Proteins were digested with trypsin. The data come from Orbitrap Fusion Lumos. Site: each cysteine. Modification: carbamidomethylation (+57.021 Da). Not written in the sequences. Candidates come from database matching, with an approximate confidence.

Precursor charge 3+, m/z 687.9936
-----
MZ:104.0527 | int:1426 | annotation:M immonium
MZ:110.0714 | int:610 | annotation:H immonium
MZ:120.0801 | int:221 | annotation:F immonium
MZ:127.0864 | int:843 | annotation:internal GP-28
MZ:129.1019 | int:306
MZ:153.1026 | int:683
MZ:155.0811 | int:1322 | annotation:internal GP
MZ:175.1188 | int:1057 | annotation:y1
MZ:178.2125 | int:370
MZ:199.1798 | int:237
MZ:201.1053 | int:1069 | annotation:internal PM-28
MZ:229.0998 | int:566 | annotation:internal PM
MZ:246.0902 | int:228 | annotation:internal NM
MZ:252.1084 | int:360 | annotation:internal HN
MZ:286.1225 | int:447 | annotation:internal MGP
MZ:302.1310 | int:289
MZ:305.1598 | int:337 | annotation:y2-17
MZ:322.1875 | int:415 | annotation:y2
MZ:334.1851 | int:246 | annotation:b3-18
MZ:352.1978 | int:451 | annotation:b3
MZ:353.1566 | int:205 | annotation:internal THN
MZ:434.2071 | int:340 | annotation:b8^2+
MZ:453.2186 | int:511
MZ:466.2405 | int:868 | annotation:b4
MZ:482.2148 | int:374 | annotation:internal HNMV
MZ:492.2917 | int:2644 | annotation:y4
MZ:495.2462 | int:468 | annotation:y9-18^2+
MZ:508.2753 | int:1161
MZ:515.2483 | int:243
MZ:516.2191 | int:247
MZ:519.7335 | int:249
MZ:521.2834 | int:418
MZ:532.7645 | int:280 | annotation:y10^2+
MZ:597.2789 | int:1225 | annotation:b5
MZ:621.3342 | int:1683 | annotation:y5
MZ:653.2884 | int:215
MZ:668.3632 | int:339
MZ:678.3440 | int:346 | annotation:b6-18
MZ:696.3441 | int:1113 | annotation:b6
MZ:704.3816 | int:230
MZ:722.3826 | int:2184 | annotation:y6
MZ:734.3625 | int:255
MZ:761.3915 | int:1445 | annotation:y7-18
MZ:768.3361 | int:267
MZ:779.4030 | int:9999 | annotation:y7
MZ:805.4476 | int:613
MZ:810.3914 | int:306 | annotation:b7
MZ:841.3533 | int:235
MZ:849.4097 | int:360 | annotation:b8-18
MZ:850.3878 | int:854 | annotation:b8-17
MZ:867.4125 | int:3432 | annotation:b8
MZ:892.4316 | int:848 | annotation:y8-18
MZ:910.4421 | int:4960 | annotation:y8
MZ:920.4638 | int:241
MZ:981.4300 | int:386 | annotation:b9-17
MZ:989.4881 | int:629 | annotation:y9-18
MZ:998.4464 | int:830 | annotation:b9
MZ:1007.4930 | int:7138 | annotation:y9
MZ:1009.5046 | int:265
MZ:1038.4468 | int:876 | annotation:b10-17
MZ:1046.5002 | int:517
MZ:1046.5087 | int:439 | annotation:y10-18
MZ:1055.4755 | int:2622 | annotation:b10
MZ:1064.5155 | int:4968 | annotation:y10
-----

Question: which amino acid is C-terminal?
The residue is arginine (R).

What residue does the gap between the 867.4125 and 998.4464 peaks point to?
The gap comes to 131.0339. The residue that fits is methionine (M), residue mass 131.0405.

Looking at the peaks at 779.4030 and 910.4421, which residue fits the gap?
That is a gap of 131.0391, so it matches methionine (M) (residue mass 131.0405).

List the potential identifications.
LTHNMVNGMGPMGTEGLFR (confident)

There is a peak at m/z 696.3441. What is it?
Peak at m/z 696.3441, assigned b6: the first 6 residues (LTHNMV), charge 1+.